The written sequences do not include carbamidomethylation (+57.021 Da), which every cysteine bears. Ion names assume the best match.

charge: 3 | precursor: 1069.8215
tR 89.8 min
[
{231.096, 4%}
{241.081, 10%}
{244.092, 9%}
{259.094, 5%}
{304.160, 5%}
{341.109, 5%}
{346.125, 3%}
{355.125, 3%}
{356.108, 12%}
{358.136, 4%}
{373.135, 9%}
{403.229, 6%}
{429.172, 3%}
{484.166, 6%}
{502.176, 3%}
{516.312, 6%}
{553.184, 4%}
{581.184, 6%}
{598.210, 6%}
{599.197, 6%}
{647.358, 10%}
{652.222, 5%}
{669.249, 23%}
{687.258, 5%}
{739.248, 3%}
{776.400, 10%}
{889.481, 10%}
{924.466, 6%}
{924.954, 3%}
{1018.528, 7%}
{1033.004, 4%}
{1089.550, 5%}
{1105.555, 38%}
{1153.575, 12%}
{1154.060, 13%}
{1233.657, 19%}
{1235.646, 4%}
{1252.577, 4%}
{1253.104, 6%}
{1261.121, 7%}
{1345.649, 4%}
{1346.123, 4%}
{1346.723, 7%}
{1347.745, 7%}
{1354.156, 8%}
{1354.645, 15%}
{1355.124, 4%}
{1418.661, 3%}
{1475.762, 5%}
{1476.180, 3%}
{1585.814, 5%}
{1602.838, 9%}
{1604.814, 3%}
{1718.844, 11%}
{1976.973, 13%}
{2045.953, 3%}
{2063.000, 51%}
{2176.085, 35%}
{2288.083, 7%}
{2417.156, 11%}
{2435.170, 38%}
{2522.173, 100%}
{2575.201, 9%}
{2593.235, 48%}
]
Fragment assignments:
* 304.160 = y2 +ER
* 403.229 = y3 +V
* 516.312 = y4 +L
* 647.358 = y5 +M
* 776.400 = y6 +E
* 889.481 = y7 +L
* 1018.528 = y8 +E
* 1105.555 = y9 +S
* 1233.657 = y10 +K
* 1346.723 = y11 +L
* 1602.838 = y13 +QQ
* 2063.000 = y17
* 2176.085 = y18 +L
* 1261.121 = y21(2+) +SEE
* 259.094 = b2 +EE
* 502.176 = b4 +DQ
* 687.258 = b6 +NA
* 1585.814 = y13-NH3
* 2045.953 = y17-NH3
* 2288.083 = y19-NH3
* 2417.156 = y20-NH3
* 1252.577 = y21-NH3(2+)
* 2575.201 = y22-NH3
* 241.081 = b2-H2O
* 356.108 = b3-H2O
* 484.166 = b4-H2O
* 598.210 = b5-H2O
* 599.197 = b5-NH3
* 669.249 = b6-H2O
* 231.096 = a2
* 346.125 = a3
* 244.092 = internal DQ
* 355.125 = internal EDQ-H2O
* 358.136 = internal DQN
* 373.135 = internal EDQ
* 429.172 = internal DQNA
Plausible peptides:
* EEDQNASEELSEEDQQLKSELEMLVER	99%
Elemental formula: C130H211N35O57S; Monoisotopic mass: 3206.4409 Da; Intensity explained: 52%; From protein: 26S proteasome regulatory subunit RPN1 (SMACR_04798, A0A8S9A7L0)

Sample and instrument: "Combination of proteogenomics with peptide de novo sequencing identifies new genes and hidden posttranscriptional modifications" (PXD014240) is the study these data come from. Sample species: Sordaria macrospora. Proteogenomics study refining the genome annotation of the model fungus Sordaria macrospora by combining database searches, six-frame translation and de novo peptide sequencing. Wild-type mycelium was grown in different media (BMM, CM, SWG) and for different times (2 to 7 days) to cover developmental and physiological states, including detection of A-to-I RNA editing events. The sample: strain: R19027 (wild type); genotype: wild type; genome: PRJNA391581; material: mycelium; time: 7 days; medium: BMM liquid medium; method: trypsin digestion, pH 8. The enzyme used for digestion was trypsin.